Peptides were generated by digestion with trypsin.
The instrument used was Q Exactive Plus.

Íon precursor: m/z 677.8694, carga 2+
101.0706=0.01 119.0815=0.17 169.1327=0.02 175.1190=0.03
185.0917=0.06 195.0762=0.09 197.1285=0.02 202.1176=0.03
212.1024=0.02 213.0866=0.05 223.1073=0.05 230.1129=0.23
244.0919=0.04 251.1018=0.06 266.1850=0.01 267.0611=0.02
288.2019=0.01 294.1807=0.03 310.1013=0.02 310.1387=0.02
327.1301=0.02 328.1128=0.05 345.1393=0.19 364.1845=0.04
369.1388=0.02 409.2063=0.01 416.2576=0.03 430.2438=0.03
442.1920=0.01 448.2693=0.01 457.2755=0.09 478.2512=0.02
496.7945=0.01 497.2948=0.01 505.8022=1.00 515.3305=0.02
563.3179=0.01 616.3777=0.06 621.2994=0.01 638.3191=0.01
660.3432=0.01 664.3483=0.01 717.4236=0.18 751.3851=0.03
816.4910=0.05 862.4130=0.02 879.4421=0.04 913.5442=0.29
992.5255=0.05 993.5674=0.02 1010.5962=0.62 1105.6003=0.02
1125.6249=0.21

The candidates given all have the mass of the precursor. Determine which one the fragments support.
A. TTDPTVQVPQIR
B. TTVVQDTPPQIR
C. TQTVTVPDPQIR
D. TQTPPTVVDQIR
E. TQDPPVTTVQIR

E fits best. b and y ions matched to peaks: 3 for A, 3 for B, 6 for C, 6 for D and 17 for E.

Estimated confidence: 0.99
Fragment annotation:
- 101.0706: immonium Q
- 169.1327: PV-CO internal
- 175.1190: y1
- 197.1285: PV internal
- 202.1176: a2
- 212.1024: b2-H2O
- 213.0866: b2-NH3
- 230.1129: b2
- 244.0919: QD internal
- 288.2019: y2
- 294.1807: PPV internal
- 310.1387: DPP internal
- 327.1301: b3-H2O
- 328.1128: b3-NH3
- 345.1393: b3
- 409.2063: DPPV internal
- 416.2576: y3
- 442.1920: b4
- 448.2693: y8-H2O++
- 457.2755: y8++
- 496.7945: y9-H2O++
- 497.2948: y9-H2O++ 13C
- 505.8022: y9++
- 515.3305: y4
- 563.3179: y10++
- 616.3777: y5
- 638.3191: b6
- 717.4236: y6
- 816.4910: y7
- 913.5442: y8
- 993.5674: y9-NH3
- 1010.5962: y9
- 1125.6249: y10